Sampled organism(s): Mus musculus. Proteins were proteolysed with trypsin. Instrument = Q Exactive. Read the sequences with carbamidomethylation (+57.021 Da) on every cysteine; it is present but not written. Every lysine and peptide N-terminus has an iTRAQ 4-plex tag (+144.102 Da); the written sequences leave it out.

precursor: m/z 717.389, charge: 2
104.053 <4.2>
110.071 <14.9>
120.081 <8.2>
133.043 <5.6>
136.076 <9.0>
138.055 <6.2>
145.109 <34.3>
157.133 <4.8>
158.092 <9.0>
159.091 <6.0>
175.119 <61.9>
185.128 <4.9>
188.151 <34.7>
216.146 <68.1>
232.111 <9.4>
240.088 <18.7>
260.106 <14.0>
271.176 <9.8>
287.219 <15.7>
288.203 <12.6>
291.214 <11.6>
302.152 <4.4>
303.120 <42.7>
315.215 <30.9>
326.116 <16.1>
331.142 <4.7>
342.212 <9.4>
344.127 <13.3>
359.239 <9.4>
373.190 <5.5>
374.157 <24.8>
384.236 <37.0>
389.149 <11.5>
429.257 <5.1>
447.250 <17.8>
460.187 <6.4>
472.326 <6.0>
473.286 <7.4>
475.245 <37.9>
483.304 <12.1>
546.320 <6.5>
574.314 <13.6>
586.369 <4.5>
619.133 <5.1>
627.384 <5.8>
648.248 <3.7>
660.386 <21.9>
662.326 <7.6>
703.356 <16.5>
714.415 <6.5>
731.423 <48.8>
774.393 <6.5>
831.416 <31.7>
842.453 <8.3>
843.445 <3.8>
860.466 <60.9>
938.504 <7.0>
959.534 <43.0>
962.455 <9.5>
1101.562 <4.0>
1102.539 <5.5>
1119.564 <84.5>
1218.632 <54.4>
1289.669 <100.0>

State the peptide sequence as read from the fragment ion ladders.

The neutral mass is 1432.763 Da for the 2+ precursor at m/z 717.389.

From the C-terminus, the y series, with water plus one proton (19.018) as its origin:
y1 175.119: +156.101 = R
y2 288.203: +113.084 = L/I
y3 359.239: +71.036 = A
y4 472.326: +113.087 = L/I
y6 660.386: +188.060 = a gap that fits G + M, or S + T (order open)
y7 731.423: +71.037 = A
y8 860.466: +129.043 = E
y9 959.534: +99.068 = V
y10 1119.564: +160.030 = C(+57.02)
y11 1218.632: +99.068 = V
Subtracting the last y ion from MH+: 215.14 = A with the terminal +144.10

b series read N-terminus first; origin at a proton (1.007):
b1 216.146: +215.139 = A with the terminal +144.10
b2 315.215: +99.069 = V
b3 475.245: +160.030 = C(+57.02)
b4 574.314: +99.069 = V
b5 703.356: +129.042 = E
b6 774.393: +71.037 = A
b7 831.416: +57.023 = G
b8 962.455: +131.039 = M

The match is AVCVEAGMIALR (calculated mass 1432.765 Da). The steps do not tell L from I, so the letters chosen there are not shown by the ladders.

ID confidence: high, 99%
Fragment ions:
ion	m/z
y10+	1119.56
b1+	216.15
y1+	175.12
y8+	860.47
y11+	1218.63
y7+	731.42
y9+	959.53
b3+	475.25
a1+	188.15
whole tag	145.11
b7+	831.42
b2+	315.22
y6+	660.39
a3+	447.25
b5+	703.36
a2+	287.22
VC internal	260.11
b4+	574.31
y2+	288.20
CVE internal	389.15
y2-NH3+	271.18
b8+	962.46
VC-CO internal	232.11
y3+	359.24
y3-NH3+	342.21
y1-NH3+	158.09
y8-H2O+	842.45
a4+	546.32
b6+	774.39
CVEA internal	460.19
y4+	472.33
imm(C(cam))	133.04
AGMI internal	373.19
y10-NH3+	1102.54
IA internal	185.13
IA-CO internal	157.13
GMI internal	302.15
imm(M)	104.05
y10-H2O+	1101.56
y8-NH3+	843.45